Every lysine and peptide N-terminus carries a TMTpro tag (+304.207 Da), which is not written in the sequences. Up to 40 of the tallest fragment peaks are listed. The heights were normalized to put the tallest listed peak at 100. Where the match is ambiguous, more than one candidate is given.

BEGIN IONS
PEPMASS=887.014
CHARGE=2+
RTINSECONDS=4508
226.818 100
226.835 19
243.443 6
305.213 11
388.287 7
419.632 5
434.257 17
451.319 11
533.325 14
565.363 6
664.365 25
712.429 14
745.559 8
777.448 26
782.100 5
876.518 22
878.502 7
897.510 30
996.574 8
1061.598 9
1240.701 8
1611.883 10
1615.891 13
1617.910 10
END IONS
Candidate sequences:
* EVMLVGQFNK (prob. 0.99)
Molecular formula: C68[13C]14H135N15[15N]4O21S
Calculated monoisotopic mass: 1772.0152 Da
Cleavages seen: 8 of 9
Stretches of unproven order: G6-Q7
Fragment assignments: 305.213 = intact tag, 434.257 = b(1), 451.319 = y(1), 533.325 = b(2), 565.363 = y(2), 664.365 = b(3), 712.429 = y(3), 777.448 = b(4), 876.518 = b(5), 878.502 = precursor-NH3^2+, 897.510 = y(5), 996.574 = y(6), 1061.598 = b(7), 1240.701 = y(8)

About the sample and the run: Digestion was done with trypsin. The instrument in this experiment was Orbitrap Fusion Lumos.